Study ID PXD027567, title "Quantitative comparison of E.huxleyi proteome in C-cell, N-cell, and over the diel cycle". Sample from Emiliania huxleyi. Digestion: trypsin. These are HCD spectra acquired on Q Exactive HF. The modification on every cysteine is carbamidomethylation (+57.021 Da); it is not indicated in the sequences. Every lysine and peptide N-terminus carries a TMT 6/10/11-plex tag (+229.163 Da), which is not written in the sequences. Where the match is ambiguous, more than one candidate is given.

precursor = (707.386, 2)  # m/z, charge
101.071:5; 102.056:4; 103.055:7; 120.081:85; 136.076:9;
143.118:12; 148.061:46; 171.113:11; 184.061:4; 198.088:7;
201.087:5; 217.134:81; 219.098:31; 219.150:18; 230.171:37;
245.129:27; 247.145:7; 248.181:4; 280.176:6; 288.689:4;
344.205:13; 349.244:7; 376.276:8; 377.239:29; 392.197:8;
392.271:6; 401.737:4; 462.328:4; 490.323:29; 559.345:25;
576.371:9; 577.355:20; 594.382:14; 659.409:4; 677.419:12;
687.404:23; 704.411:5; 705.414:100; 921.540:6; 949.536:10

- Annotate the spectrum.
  {"b4+": 705.414, "immonium F": 120.081, "int. PF-CO": 217.134, "y1+": 148.061, "whole tag": 230.171, "y2+": 219.098, "b1+": 377.239, "b2+": 490.323, "int. PF": 245.129, "b3-H2O+": 559.345, "b4-H2O+": 687.404, "b3+": 577.355, "int. FV-CO": 219.150, "a4+": 677.419, "int. VA-CO": 143.118, "int. VA": 171.113, "b6+": 949.536, "int. PFF": 392.197, "a1+": 349.244, "int. FV": 247.145, "a6+": 921.540, "immonium Q": 101.071, "y2-H2O+": 201.087, "immonium E": 102.056, "a2+": 462.328}

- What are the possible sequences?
  1. FLSQPFFVAE, probability 99%

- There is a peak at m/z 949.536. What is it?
  m/z 949.536 = b6+; the first 6 residues (FLSQPF), charge 1+.